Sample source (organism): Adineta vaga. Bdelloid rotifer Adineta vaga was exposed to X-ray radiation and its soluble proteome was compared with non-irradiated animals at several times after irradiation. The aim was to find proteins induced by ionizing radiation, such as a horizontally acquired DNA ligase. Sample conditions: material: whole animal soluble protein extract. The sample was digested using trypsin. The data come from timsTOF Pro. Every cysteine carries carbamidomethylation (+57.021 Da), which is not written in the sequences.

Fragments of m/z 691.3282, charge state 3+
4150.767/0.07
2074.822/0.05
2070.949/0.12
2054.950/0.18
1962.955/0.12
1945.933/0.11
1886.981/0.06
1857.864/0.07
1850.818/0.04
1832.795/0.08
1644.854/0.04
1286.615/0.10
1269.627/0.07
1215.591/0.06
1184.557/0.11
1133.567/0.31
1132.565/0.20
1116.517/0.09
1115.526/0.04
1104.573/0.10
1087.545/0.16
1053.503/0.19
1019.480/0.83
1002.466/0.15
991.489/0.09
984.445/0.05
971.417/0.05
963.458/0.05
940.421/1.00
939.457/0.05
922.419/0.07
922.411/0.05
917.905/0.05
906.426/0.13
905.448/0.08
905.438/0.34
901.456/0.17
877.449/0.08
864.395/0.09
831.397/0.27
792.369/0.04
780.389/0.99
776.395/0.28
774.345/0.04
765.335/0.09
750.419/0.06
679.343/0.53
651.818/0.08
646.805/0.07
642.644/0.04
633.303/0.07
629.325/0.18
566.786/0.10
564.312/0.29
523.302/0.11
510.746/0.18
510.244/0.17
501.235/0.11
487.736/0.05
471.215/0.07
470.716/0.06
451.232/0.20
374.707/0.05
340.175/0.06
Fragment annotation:
* 451.232 = y3
* 564.312 = y4
* 679.343 = y5
* 340.175 = y5++
* 780.389 = y6
* 940.421 = y7
* 470.716 = y7++
* 1053.503 = y8
* 629.325 = b5
* 776.395 = b6
* 905.438 = b7
* 1019.480 = b8
* 510.244 = b8++
* 1132.565 = b9
* 566.786 = b9++
* 646.805 = b10++
* 922.411 = y7-H2O
* 501.235 = b8-H2O++
* 877.449 = a7
* 991.489 = a8
* 1104.573 = a9
* 471.215 = y7++ iso1
* 510.746 = b8++ iso1
Likeliest peptide: ITREEFENLCTDLFER (very high)
Formula: C89H138N24O31S
Mass error: -2.5 ppm
Share of listed intensity explained: 62%
Bonds covered: 9 of 15
Measured neutral mass: 2070.963 Da
Residues the ladder does not order: I1-E5, F14-R16